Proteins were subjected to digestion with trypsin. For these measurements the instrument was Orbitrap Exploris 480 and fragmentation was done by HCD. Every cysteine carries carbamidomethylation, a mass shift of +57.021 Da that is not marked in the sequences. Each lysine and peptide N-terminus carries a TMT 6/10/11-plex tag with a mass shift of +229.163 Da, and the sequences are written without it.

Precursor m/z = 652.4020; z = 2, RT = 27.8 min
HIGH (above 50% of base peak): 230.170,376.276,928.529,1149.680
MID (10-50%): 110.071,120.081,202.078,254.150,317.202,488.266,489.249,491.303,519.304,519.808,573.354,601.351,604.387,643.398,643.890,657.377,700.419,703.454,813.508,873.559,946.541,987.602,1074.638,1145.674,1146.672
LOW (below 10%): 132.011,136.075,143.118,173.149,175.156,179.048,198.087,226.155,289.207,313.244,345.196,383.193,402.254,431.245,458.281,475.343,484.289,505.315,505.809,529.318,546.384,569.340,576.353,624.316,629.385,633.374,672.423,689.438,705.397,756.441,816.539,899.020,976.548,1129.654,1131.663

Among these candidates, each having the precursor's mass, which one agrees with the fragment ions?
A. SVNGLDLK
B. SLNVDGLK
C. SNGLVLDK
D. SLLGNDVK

SNGLVLDK, candidate C. Ion types: b and y; matched: 6 for A, 6 for B, 14 for C and 5 for D.

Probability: 0.99
Fragment matches: tag ion 230.170 | a1 289.207 | b1 317.202 | y1 376.276 | b2 431.245 | b3 488.266 | y2 491.303 | a4 573.354 | b4 601.351 | y3 604.387 | parent-H2O^2 643.398 | parent-NH3^2 643.890 | a5 672.423 | b5 700.419 | y4 703.454 | b6 813.508 | y5 816.539 | y6 873.559 | b7 928.529 | y7 987.602